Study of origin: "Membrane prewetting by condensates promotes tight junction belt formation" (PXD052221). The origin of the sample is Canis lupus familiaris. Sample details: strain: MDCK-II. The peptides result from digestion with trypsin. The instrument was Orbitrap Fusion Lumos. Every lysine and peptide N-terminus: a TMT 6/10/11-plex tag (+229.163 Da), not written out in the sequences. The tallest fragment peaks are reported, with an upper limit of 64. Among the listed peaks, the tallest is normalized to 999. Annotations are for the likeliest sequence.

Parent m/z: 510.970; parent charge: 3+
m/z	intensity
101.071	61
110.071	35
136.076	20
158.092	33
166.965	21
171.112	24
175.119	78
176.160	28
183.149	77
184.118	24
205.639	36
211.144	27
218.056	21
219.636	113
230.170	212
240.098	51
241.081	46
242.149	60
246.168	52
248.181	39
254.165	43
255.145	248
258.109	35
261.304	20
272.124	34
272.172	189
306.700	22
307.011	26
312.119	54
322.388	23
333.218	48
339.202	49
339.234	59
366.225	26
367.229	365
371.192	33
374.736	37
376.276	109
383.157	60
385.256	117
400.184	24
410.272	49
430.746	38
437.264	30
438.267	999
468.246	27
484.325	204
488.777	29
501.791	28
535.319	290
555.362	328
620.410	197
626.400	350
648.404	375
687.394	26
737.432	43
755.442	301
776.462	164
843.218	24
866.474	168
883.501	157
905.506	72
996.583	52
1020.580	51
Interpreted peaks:
y1 175.12
y2 272.17
y3 385.26
y4 484.33
y5 555.36
y6 626.40
y7 755.44
y8 883.50
y9 996.58
b1 367.23
b1(2+) 184.12
b2 438.27
b2(2+) 219.64
b3 535.32
b4 648.40
b5 776.46
b6 905.51
b7(2+) 488.78
y1-NH3 158.09
y2-NH3 255.15
y7-H2O 737.43
y8-NH3 866.47
a1 339.23
a2 410.27
a4 620.41
int AV 171.11
int PL-CO 183.15
int PL 211.14
int QE-H2O 240.10
int LQ 242.15
int QE 258.11
int EAA 272.12
int PLQ 339.20
int LQE 371.19
int QEAA 400.18
int PLQE 468.25
immonium Q 101.07
immonium H 110.07
cleaved tag 230.17
ID: HAPLQEAAVIPR - confident
Elemental formula: C66[13C]4H116N19[15N]O18 | Bonds covered: 11 of 11 | Neutral mass: 1529.888 Da | Cleavage: one end was not made by the enzyme | Order not fixed by the main ion series: none